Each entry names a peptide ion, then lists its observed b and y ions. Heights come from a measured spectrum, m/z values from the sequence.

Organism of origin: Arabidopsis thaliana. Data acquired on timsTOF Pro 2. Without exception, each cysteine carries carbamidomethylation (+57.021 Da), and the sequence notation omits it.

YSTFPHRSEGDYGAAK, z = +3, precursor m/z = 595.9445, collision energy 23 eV
- 445.219:6 = b7²⁺
- 509.272:51 = y5
- 527.252:100 = y10²⁺
- 595.781:71 = y11²⁺
- 596.271:6 = b5
- 644.307:71 = y12²⁺
- 717.842:86 = y13²⁺
- 811.882:88 = y15²⁺
- 897.395:43 = y9

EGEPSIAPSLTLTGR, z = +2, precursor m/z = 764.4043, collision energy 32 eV
- 316.114:61 = b3
- 446.272:53 = y4
- 500.199:43 = b5
- 613.283:56 = b6
- 660.404:57 = y6
- 684.320:40 = b7
- 844.489:95 = y8
- 915.526:100 = y9
- 1028.610:67 = y10
- 1082.536:21 = b11
- 1296.668:48 = b13

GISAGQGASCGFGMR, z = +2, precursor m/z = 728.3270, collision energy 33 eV
- 363.181:85 = y3
- 510.249:56 = y4
- 514.262:85 = b6
- 567.271:100 = y5
- 727.301:66 = y6
- 729.353:72 = b9
- 814.333:83 = y7
- 885.371:63 = y8
- 942.392:96 = y9
- 1070.451:42 = y10
- 1127.472:36 = y11
- 1198.509:23 = y12
- 1285.541:48 = y13

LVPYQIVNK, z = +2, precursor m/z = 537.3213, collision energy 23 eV
- 360.224:27 = y3
- 473.308:30 = y4
- 601.334:77 = b5
- 601.367:97 = y5
- 764.430:47 = y6
- 861.483:100 = y7
- 960.551:31 = y8

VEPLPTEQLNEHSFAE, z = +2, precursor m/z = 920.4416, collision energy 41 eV
- 326.171:100 = b3
- 439.255:69 = b4
- 590.257:70 = y5
- 766.398:60 = b7
- 833.342:20 = y7
- 1007.541:56 = b9
- 1203.528:50 = y10
- 1401.628:51 = y12

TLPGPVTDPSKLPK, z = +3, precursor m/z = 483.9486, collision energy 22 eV
- 569.827:84 = y11²⁺
- 572.377:62 = y5
- 618.353:89 = y12²⁺
- 669.429:85 = y6
- 784.456:100 = y7
- 885.504:87 = y8

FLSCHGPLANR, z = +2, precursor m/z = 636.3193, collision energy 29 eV
- 570.336:72 = y5
- 627.357:49 = y6
- 645.281:67 = b5
- 764.416:100 = y7
- 924.447:26 = y8
- 1011.479:62 = y9